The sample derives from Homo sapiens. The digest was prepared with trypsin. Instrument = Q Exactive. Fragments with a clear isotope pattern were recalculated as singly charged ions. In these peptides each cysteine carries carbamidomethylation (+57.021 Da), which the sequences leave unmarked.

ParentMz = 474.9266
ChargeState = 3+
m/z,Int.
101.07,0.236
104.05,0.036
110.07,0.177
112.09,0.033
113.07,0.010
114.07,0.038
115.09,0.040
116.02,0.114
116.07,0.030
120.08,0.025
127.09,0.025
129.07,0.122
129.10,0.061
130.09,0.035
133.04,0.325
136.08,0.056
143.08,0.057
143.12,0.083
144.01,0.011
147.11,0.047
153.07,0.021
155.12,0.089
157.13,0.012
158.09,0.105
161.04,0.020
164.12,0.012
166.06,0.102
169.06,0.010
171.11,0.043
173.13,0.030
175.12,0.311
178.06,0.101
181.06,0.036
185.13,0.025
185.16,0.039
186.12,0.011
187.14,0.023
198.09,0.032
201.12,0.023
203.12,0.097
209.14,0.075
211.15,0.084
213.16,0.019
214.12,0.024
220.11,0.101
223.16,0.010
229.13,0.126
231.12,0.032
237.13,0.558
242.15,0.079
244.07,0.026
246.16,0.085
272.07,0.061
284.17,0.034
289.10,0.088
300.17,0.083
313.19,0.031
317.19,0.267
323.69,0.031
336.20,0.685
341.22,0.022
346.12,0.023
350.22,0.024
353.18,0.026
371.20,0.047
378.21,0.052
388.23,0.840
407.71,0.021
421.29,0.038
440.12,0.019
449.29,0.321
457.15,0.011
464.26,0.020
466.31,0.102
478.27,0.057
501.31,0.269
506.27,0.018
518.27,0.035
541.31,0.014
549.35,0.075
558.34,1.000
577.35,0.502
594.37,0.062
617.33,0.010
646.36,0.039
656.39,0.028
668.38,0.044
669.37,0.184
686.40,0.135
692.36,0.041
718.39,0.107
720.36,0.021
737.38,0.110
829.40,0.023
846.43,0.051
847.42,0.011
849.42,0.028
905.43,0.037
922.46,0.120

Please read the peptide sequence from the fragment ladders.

Since the precursor at m/z 474.9266 has charge 3+, its neutral mass is 1421.758 Da.

y ladder, read from the C-terminal end, beginning with water plus a proton (19.018):
y1 175.12: +156.10 = R
y2 246.16: +71.04 = A
y3 317.19: +71.03 = A
y4 388.23: +71.04 = A
y5 501.31: +113.08 = L/I
y6 558.34: +57.03 = G
y7 686.40: +128.06 = Q
y8 846.43: +160.03 = C(+57.02)
Subtracting the last y ion from MH+: 576.34 = a gap, not read here

b series from the N-terminal end, starting value H+ (1.007):
b2 237.13: +236.12 = a gap, perhaps H + V
b3 336.20: +99.07 = V
b4 449.29: +113.09 = L/I
b5 577.35: +128.06 = Q
b6 737.38: +160.03 = C(+57.02)
b8 922.46: +185.08 = a gap, perhaps A + N, or G + Q

These steps get as far as {236.12}VLQCQGLAAAR, leaving the gaps open. L = Leu or Ile.

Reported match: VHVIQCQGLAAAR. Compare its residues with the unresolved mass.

VH accounts for the 236.12 gap (calc. 236.127).
Calculated mass 1421.756 Da; observed 1421.758 Da.

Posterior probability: 99%
Ion assignments:
- 101.07: Q immonium
- 110.07: H immonium
- 112.09: R-NH3 immonium
- 115.09: int. AA-CO
- 133.04: C(cam) immonium
- 143.08: int. AA
- 143.12: int. GL-CO
- 157.13: int. LA-CO
- 158.09: y1-NH3
- 171.11: int. GL
- 175.12: y1
- 185.13: int. LA
- 185.16: int. VI-CO
- 209.14: a2
- 213.16: int. VI
- 214.12: int. AAA
- 229.13: y2-NH3
- 237.13: b2
- 242.15: int. IQ
- 246.16: y2
- 289.10: int. QC
- 300.17: y3-NH3
- 313.19: int. GLAA
- 317.19: y3
- 336.20: b3
- 341.22: int. VIQ
- 346.12: int. CQG
- 350.22: int. HVI
- 371.20: y4-NH3
- 388.23: y4
- 421.29: a4
- 449.29: b4
- 478.27: int. HVIQ
- 501.31: y5
- 518.27: b9^2+
- 541.31: y6-NH3
- 549.35: a5
- 558.34: y6
- 577.35: b5
- 669.37: y7-NH3
- 686.40: y7
- 737.38: b6
- 829.40: y8-NH3
- 846.43: y8
- 847.42: b7-H2O
- 905.43: b8-NH3
- 922.46: b8